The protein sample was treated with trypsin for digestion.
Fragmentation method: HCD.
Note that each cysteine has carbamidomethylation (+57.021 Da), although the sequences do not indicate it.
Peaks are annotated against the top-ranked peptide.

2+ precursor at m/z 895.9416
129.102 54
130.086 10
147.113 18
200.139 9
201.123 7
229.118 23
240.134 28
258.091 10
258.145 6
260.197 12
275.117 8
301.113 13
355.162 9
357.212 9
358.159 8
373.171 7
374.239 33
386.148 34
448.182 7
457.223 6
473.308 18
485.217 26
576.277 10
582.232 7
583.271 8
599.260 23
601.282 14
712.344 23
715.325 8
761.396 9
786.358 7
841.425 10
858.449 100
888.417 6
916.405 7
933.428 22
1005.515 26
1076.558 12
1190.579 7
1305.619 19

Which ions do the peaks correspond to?
- y(1)-18, 129.102
- y(1)-17, 130.086
- y(1), 147.113
- a(2), 201.123
- b(2), 229.118
- internal-EK-18, 240.134
- internal-PC, 258.091
- internal-EK, 258.145
- y(2), 260.197
- internal-N[Deamidated]NA, 301.113
- internal-DEK-18, 355.162
- y(3)-17, 357.212
- b(3), 358.159
- internal-DEK, 373.171
- y(3), 374.239
- internal-PCQ, 386.148
- internal-N[Deamidated]NAF, 448.182
- y(4), 473.308
- internal-PCQV, 485.217
- b(5)-18, 583.271
- internal-PCQVN, 599.260
- b(5), 601.282
- internal-PCQVNI, 712.344
- b(6), 715.325
- y(6), 761.396
- b(7), 786.358
- y(7)-17, 841.425
- y(7), 858.449
- b(8)-17, 916.405
- b(8), 933.428
- y(8), 1005.515
- y(9), 1076.558
- y(11), 1305.619

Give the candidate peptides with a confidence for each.
LDEKN[Deamidated]NAFPCQVNIK
Confidence: almost certain, 98%
Other possibilities: none

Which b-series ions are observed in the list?
b2, b3, b5, b6, b7 and b8.

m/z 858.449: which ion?
The ion y(7) accounts for m/z 858.449: the last 7 residues (PCQVNIK), charge 1+.

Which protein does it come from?
Anillin (ANLN, Q9NQW6), residues 703 to 717.